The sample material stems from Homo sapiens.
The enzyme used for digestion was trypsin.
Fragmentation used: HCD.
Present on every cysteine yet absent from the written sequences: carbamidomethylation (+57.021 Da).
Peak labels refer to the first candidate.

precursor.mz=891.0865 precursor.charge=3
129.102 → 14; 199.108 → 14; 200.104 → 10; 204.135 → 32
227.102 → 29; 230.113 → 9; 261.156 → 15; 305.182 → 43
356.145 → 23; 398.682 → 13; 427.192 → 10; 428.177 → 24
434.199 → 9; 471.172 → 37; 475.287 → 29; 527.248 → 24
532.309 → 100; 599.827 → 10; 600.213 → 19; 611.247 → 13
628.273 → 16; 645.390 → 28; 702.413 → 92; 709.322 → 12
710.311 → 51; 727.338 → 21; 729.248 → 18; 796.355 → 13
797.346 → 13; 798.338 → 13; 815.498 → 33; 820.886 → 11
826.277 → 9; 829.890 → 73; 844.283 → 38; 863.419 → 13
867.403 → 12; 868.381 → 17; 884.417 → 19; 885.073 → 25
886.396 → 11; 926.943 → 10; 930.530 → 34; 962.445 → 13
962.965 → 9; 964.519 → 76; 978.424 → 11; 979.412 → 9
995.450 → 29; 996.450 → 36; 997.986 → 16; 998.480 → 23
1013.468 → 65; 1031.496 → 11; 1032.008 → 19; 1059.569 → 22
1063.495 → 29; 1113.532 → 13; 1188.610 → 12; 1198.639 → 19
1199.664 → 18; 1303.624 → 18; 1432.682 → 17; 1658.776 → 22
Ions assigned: 204.14 y2 +GK | 305.18 y3 +T | 475.29 y5 +GL | 532.31 y6 +G | 645.39 y7 +I | 702.41 y8 +G | 815.50 y9 +L | 930.53 y10 +D | 1059.57 y11 +E | 1188.61 y12 +E | 1303.62 y13 +D | 1432.68 y14 +E | 1658.78 y16 +PE | 829.89 y16 2+ | 628.27 b7 | 727.34 b8 +V | 1013.47 b11 +SAQ | 129.10 y1-H2O | 820.89 y16-H2O 2+ | 611.25 b7-NH3 | 709.32 b8-H2O | 710.31 b8-NH3 | 796.36 b9-H2O | 797.35 b9-NH3 | 867.40 b10-H2O | 868.38 b10-NH3 | 995.45 b11-H2O | 885.07 precursor-H2O 3+ | 199.11 internal-PE-CO | 200.10 internal-AQ | 227.10 internal-PE | 356.15 internal-PEE | 471.17 internal-PEED | 600.21 internal-PEEDE | 996.45 b11-H2O isotope
Peptide: QGPSSGNVSAQPEEDEEDLGIGGLTGK, almost certain
PTMs: none | Formula: C109H175N31O47 | Precursor error: +4.5 ppm | Intensity explained: 67% | Cleavages seen: 15 of 26 | From protein: Gamma-tubulin complex component 4 (TUBGCP4, Q9UGJ1) | Position in protein: 207-233 | Order taken from the database: Q1-N7, S9-Q11, P12-E13, G23-L24, G26-K27